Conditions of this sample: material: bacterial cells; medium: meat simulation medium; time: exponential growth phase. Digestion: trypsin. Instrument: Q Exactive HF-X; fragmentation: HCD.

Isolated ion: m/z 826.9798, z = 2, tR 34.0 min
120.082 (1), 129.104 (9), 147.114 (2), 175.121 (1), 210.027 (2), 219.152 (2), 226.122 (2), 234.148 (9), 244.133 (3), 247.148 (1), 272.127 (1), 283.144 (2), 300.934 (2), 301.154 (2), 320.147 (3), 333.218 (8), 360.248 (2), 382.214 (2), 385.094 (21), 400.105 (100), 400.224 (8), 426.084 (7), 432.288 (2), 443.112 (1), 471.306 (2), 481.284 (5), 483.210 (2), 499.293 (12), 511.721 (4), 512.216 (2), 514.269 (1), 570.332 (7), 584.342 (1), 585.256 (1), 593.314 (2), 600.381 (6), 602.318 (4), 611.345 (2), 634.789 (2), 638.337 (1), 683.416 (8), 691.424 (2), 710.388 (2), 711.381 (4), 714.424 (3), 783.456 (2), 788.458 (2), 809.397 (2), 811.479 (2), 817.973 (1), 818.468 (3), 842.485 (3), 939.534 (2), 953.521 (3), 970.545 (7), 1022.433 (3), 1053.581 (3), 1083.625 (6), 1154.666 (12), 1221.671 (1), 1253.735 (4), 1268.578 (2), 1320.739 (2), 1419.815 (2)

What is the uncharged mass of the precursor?
1651.945 Da, obtained as 2 × (m/z − 1.00728).

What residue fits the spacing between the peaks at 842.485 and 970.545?
Subtraction gives 128.060, which matches the residue mass of glutamine (Q) (128.059).

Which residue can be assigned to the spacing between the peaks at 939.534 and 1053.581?
The spacing of 114.047 matches asparagine (N), whose residue mass is 114.043.

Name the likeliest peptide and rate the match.
VGDKVAIQQNPAVVSK (prob. 99%)

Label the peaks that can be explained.
1154.666 y11, 499.293 b5, 129.104 a2, 234.148 y2, 333.218 y3, 400.224 b4, 683.416 b7, 570.332 b6, 970.545 y9, 600.381 y6, 1083.625 y10, 481.284 b5-H2O, 1253.735 y12, 714.424 y7, 842.485 y8, 1053.581 b10, 818.468 p-NH3²⁺, 244.133 a3, 953.521 y9-NH3, 611.345 b12²⁺, 1320.739 b13, 147.114 y1, 691.424 y13²⁺, 382.214 b4-H2O, 432.288 y4, 1419.815 b14, 939.534 b9, 301.154 internal-GDK, 283.144 internal-NPA, 811.479 b8, 817.973 p-H2O²⁺, 272.127 b3, 1221.671 b12

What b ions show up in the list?
b3, b4, b5, b6, b7, b8, b9, b10, b12, b13 and b14.

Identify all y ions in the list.
y1, y2, y3, y4, y6, y7, y8, y9, y10, y11, y12 and y13.